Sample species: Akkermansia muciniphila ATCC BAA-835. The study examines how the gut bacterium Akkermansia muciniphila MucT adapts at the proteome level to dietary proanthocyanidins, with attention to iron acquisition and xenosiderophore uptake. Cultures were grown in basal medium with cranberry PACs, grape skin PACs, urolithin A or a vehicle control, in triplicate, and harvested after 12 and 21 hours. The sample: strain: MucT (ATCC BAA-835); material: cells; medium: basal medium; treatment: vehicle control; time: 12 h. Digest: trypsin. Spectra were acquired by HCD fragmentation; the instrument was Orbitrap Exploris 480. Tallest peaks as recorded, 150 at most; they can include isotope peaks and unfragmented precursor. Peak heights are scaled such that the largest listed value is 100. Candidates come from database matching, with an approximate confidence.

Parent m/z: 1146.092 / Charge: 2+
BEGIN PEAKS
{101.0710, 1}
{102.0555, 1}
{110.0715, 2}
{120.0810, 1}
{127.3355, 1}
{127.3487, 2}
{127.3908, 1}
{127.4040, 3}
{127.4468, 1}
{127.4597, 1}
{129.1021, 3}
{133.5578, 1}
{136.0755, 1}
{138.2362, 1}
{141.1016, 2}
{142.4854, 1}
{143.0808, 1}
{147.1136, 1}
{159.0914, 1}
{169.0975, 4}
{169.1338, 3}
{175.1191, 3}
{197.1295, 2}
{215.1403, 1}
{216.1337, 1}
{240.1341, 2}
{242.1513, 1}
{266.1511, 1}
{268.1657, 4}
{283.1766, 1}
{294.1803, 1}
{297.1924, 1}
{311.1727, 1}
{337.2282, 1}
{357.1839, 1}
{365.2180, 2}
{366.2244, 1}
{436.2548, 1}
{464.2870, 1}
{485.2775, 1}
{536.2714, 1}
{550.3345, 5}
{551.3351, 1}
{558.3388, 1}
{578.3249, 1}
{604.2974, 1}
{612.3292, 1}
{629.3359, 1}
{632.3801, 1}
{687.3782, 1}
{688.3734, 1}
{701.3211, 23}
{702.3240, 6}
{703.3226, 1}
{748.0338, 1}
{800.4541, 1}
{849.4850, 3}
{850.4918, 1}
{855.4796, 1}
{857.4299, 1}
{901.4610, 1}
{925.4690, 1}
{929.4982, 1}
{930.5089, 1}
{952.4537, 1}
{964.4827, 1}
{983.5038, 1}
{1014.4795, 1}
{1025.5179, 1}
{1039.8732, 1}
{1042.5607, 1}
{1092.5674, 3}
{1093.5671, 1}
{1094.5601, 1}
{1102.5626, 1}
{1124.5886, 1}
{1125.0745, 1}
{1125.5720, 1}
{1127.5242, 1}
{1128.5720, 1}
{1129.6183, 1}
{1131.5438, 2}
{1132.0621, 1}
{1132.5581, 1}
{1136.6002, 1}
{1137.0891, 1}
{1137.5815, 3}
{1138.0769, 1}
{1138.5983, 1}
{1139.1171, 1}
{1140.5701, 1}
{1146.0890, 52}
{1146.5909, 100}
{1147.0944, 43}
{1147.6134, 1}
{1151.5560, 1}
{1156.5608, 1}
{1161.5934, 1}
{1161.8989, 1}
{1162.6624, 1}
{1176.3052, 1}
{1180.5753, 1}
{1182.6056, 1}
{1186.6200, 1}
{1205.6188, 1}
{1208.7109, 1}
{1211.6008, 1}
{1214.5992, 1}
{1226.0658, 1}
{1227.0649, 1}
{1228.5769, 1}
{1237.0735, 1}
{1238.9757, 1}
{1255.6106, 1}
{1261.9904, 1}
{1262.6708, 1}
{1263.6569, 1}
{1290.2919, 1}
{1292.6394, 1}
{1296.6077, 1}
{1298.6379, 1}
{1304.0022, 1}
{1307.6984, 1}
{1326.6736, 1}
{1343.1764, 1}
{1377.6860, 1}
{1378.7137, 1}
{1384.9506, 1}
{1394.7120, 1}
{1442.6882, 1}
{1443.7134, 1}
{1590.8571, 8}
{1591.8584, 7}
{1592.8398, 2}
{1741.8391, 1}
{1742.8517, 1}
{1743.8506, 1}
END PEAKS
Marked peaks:
- 175.1191: y1 +R
- 550.3345: y4 +YLV
- 849.4850: y7 +LAD
- 1136.6002: y10 +ATD
- 1590.8571: y14
- 357.1839: b3 +ARE
- 701.3211: b7
- 1442.6882: b14
- 1741.8391: b17 +LAD
- 1137.5815: p-17(2+)
- 1146.0890: p(2+)
- 102.0555: Imm-E
- 136.0755: Imm-Y
- 551.3351: y4+i
- 702.3240: b7+i
- 703.3226: b7+2i
- 850.4918: y7+i
- 1138.0769: p-17(2+)+i
- 1146.5909: p(2+)+i
- 1147.0944: p(2+)+2i
- 1591.8584: y14+i
- 1742.8517: b17+i
- 1743.8506: b17+2i
Sequence: AREAASDPMLLATDLADYLVR
Probability: 0.90
Elemental formula: C99H163N27O33S
Intensity explained: 71%
Bonds covered: 6 of 20
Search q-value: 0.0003
Protein's organism: Akkermansia muciniphila
Residues the ladder does not order: A1-E3, A4-D7, P8-L11, A12-D14, L15-D17, Y18-V20